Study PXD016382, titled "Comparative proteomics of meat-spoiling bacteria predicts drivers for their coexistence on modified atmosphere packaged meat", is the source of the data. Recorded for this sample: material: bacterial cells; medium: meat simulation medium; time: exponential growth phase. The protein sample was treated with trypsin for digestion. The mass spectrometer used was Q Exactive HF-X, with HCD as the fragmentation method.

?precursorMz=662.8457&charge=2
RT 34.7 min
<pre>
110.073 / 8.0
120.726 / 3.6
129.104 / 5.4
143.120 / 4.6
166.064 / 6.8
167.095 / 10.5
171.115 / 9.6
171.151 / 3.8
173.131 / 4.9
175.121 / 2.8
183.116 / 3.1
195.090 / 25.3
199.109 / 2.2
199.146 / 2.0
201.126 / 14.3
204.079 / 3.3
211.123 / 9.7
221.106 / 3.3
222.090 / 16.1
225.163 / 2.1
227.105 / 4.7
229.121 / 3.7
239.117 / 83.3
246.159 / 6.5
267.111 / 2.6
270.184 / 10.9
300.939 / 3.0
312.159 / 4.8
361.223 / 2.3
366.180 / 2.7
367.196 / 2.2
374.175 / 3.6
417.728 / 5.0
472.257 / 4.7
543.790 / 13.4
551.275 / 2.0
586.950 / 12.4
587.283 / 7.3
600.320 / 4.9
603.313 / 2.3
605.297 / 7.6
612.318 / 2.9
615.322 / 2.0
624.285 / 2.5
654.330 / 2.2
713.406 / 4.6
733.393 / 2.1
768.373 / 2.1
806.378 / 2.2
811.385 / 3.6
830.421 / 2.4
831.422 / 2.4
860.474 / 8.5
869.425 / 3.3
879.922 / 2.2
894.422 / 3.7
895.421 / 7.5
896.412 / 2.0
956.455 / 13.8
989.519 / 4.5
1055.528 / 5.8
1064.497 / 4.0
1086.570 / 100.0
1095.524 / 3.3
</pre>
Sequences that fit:
- THPEFIQPEAR | 0.99
Modified residues: none
Monoisotopic mass: 1323.6571 Da
Matched intensity: 53%
Bonds covered: 9 of 10
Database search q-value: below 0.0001
Labelled peaks: 175.121 = y1, 246.159 = y2, 472.257 = y4, 600.320 = y5, 713.406 = y6, 860.474 = y7, 989.519 = y8, 1086.570 = y9, 543.790 = y9^2, 612.318 = y10^2, 239.117 = b2, 603.313 = y10-18^2, 221.106 = b2-18, 211.123 = a2, 654.330 = precursor-17^2, 199.109 = internal-PE-28, 227.105 = internal-PE, 374.175 = internal-PEF, 615.322 = internal-PEFIQ, 110.073 = H immonium
Likely co-fragmented peptide: AVVVSTNSGYTAR/2 at m/z 662.85, with 171.115 = b2, 270.184 = b3, 768.373 = y7, 869.425 = y8, 956.455 = y9, 1055.528 = y10